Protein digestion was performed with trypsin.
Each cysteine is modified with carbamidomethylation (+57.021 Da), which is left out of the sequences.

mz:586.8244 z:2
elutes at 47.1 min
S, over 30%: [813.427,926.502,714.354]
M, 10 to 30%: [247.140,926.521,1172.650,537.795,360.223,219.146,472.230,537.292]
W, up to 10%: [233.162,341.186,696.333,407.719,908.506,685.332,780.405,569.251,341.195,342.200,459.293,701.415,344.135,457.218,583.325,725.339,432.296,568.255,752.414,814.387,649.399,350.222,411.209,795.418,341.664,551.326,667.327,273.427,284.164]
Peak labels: 284.164 = y2 +HK | 341.195 = y3 +G | 472.230 = y4 +M | 714.354 = y6 +EI | 813.427 = y7 +V | 926.521 = y8 +I | 537.292 = y9++ +F | 247.140 = b2 +VF | 360.223 = b3 +I | 459.293 = b4 +V | 701.415 = b6 +EI | 696.333 = y6-H2O | 795.418 = y7-H2O | 908.506 = y8-H2O | 219.146 = a2 | 342.200 = IVE internal
Top hit: VFIVEIMGHK (near certain, 99%)
PTMs: none | Calculated monoisotopic mass: 1171.6424 Da | Mass error: -6.9 ppm | Matched intensity: 62% | Cleavages seen: 7 of 9 | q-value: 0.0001 | Order not shown by the fragments: E5-I6, H9-K10